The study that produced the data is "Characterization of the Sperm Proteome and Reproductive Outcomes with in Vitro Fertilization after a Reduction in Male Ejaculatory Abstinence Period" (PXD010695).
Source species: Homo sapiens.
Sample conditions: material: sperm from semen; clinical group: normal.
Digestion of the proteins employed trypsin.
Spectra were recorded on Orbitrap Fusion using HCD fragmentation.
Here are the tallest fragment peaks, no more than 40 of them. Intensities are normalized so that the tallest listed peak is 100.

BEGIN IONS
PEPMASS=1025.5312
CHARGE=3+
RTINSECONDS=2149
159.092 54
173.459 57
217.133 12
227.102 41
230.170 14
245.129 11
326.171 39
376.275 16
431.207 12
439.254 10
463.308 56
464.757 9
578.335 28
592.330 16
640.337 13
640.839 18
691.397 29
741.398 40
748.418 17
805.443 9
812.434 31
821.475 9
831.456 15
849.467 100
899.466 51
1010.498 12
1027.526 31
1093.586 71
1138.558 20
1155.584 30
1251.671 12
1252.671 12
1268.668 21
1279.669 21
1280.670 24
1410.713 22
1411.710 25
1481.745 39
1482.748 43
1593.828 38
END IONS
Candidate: (tmt)-NTFVGTPFWMAPEVIQQSAYDSK(tmt) (very high, 99%)
Mods: a TMT 6/10/11-plex tag on the N-terminus and a TMT 6/10/11-plex tag on K23
Formula: C136[13C]8H214N30[15N]2O40S
Explained intensity: 91%
Organism: Homo sapiens
Residues the ladder does not order: N1-F3, P7-F8, P12-V14
Assigned peaks: imm. W = 159.092 | int PF-CO = 217.133 | int PE = 227.102 | cleaved tag = 230.170 | int PF = 245.129 | int PEV = 326.171 | y1 = 376.275 | int PFW = 431.207 | int PEVI = 439.254 | y2 = 463.308 | y3 = 578.335 | b3 = 592.330 | b4 = 691.397 | y4 = 741.398 | b5 = 748.418 | y5 = 812.434 | a6 = 821.475 | b6-H2O = 831.456 | b6 = 849.467 | y6 = 899.466 | y7-NH3 = 1010.498 | y7 = 1027.526 | b8 = 1093.586 | y8-NH3 = 1138.558 | y8 = 1155.584 | a9 = 1251.671 | a9+i = 1252.671 | y9 = 1268.668 | b9 = 1279.669 | b9+i = 1280.670 | b10 = 1410.713 | b10+i = 1411.710 | b11 = 1481.745 | b11+i = 1482.748 | y12 = 1593.828